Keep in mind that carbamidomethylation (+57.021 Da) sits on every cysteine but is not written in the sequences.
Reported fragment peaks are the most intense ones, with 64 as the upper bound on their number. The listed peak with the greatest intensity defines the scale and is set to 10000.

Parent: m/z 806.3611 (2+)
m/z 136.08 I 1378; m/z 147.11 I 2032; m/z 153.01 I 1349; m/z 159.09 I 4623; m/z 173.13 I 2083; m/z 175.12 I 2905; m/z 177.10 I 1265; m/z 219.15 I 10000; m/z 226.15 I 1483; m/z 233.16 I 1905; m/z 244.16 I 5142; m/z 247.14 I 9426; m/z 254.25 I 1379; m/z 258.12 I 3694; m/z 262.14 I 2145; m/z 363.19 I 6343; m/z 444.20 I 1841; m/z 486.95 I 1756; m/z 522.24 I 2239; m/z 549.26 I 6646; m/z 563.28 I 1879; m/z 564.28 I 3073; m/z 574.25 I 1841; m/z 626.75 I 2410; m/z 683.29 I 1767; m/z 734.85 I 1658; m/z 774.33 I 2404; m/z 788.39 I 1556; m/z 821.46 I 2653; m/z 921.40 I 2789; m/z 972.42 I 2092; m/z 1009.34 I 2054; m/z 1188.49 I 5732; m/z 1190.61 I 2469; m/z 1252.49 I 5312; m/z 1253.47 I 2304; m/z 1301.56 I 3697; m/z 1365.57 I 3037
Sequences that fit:
1. VFITDDFHDM[Oxidation]MPK: 0.50
2. VFITDDFHDMM[Oxidation]PK: 0.50
Source protein: Endoplasmin (HSP90B1, P14625); Location: 416-428; Protein's organism: Homo sapiens
Annotation (top candidate): 147.11: y1, 244.16: y2, 522.24: y4, 774.33: y6, 1252.49: y10, 626.75: y10++, 1365.57: y11, 683.29: y11++, 247.14: b2, 226.15: y2-H2O, 1188.49: y10-CH4SO, 219.15: a2

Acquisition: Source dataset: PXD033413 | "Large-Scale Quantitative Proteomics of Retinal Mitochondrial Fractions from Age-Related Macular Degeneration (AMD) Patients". In terms of species, the sample is from Homo sapiens. Label-free quantitative proteomics of organelle (mitochondria)-enriched fractions of retinal pigment epithelium from human donor eyes, comparing donors without AMD (Minnesota Grading System stage 1) with donors with early AMD (stage 2). The aim is to find dysregulation of the RPE mitochondrial proteome during the transition from healthy aging to early AMD. The sample: material: retinal pigment epithelium, organelle-enriched fraction; clinical group: no AMD (Minnesota Grading System stage 1). The digesting enzyme was trypsin. The mass spectrometer used for acquisition was Orbitrap Fusion Lumos.